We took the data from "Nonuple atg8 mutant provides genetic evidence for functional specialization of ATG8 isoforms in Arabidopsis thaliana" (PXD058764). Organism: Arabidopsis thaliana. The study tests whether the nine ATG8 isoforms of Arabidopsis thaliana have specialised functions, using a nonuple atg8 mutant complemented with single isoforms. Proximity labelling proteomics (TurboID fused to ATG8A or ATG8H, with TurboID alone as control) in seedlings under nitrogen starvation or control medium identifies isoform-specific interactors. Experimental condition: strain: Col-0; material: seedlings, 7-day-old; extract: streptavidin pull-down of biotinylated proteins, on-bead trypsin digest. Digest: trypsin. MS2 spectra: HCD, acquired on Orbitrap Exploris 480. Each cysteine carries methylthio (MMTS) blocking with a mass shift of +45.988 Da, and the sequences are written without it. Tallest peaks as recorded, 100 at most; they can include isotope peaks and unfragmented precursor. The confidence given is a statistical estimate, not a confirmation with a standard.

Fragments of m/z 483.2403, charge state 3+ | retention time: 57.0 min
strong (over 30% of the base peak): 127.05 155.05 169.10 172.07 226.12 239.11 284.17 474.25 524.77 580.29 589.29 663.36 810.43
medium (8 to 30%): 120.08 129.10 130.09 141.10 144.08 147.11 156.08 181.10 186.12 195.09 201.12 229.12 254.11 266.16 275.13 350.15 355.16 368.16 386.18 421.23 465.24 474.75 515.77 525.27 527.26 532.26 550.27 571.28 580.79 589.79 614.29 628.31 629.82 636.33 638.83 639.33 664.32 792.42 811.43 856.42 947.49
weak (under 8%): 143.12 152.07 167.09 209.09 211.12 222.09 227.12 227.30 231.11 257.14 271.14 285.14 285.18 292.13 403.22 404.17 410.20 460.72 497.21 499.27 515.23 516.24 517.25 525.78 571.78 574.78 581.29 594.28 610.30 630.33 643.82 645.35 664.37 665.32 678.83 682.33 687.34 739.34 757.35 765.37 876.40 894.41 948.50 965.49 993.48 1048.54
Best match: GNVETHFIEHHK
Confidence: 0.99
PTMs: none
Formula: C64H94N20O19
Share of listed intensity explained: 69%
Cleavages seen: 10 of 11
Precursor neutral mass: 1446.699 Da
Specificity: one end was not made by the enzyme
Residues whose order the peaks leave open: G1-N2
Fragment annotation: 172.07 [b2] | 810.43 [y6] | 155.05 [b2-NH3] | 524.77 [y8^2] | 284.17 [y2] | 474.25 [y7^2] | 580.29 [y9-H2O^2] | 239.11 [int TH] | 663.36 [y5] | 589.29 [y9^2] | 638.83 [y10^2] | 266.16 [y2-H2O] | 580.79 [y9-H2O^2 iso1] | 147.11 [y1] | 525.27 [y8^2 iso1] | 811.43 [y6 iso1] | 129.10 [y1-H2O] | 421.23 [y3] | 474.75 [y7^2 iso1] | 550.27 [y4] | 120.08 [immonium F] | 639.33 [y10^2 iso1] | 130.09 [y1-NH3] | 350.15 [int ETH-H2O] | 589.79 [y9^2 iso1] | 515.77 [y8-H2O^2] | 792.42 [y6-H2O] | 275.13 [int HH] | 465.24 [y7-H2O^2] | 368.16 [int ETH] | 947.49 [y7] | 386.18 [int THF] | 201.12 [int VE-CO] | 229.12 [int VE] | 527.26 [int HFIE] | 254.11 [b3-NH3] | 144.08 [a2] | 532.26 [y4-H2O] | 629.82 [y10-H2O^2] | 211.12 [y3^2] | 285.14 [int HF] | 687.34 [y11-NH3^2] | 515.23 [int ETHF] | 581.29 [y9-H2O^2 iso2] | 271.14 [b3] | 285.18 [y2 iso1] | 1048.54 [y8] | 403.22 [y3-H2O] | 499.27 [int THFI] | 517.25 [int IEHH] | 525.78 [y8^2 iso2] | 645.35 [y5-H2O] | 404.17 [int EHH] | 257.14 [int HF-CO] | 630.33 [y10-H2O^2 iso1] | 948.50 [y7 iso1]